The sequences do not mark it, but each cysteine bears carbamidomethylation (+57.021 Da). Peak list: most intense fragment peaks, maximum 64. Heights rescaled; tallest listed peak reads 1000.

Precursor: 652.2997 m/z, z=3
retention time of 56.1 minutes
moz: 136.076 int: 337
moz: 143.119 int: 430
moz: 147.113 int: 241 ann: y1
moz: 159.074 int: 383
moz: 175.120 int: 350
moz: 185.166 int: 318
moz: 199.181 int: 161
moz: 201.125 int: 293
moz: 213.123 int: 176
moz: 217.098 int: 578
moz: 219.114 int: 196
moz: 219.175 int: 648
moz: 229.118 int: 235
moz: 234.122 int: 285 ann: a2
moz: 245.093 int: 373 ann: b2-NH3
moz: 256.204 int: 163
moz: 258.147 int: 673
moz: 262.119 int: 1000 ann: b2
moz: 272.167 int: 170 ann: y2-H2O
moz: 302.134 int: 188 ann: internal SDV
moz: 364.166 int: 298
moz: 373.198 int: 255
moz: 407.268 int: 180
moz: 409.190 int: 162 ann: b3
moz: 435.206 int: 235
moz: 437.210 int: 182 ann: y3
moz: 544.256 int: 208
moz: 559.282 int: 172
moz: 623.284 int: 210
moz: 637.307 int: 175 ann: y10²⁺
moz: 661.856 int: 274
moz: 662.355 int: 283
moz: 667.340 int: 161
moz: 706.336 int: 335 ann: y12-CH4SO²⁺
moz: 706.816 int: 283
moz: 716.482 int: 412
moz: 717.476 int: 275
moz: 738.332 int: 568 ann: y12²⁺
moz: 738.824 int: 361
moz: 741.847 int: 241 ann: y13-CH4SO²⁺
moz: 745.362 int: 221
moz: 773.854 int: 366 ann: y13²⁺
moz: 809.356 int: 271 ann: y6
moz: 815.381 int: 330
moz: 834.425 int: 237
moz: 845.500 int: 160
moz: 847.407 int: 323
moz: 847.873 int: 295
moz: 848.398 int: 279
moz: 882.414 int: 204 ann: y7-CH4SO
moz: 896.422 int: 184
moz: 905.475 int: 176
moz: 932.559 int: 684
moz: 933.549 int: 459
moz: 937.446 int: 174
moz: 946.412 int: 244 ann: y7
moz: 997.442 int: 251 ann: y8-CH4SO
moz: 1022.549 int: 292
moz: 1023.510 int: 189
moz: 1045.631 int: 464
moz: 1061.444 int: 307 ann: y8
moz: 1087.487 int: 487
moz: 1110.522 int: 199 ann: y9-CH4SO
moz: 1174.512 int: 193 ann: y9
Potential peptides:
1. FNFASDVLDHWADM[Oxidation]E[Methyl]K (prob. 60%)
2. FNFASDVLDHWADM[Oxidation]EK[Methyl] (prob. 20%)
3. FNFASDVLDHWAD[Methyl]M[Oxidation]EK (prob. 10%)
Observed mass: 1953.877 Da

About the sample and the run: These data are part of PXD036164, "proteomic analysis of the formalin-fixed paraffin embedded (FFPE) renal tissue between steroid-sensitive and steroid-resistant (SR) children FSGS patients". Material from Homo sapiens was analysed. Experimental condition: material: kidney biopsy, formalin-fixed paraffin-embedded; clinical group: focal segmental glomerulosclerosis (children). Digest: trypsin. Fragmentation: HCD; instrument: Q Exactive HF.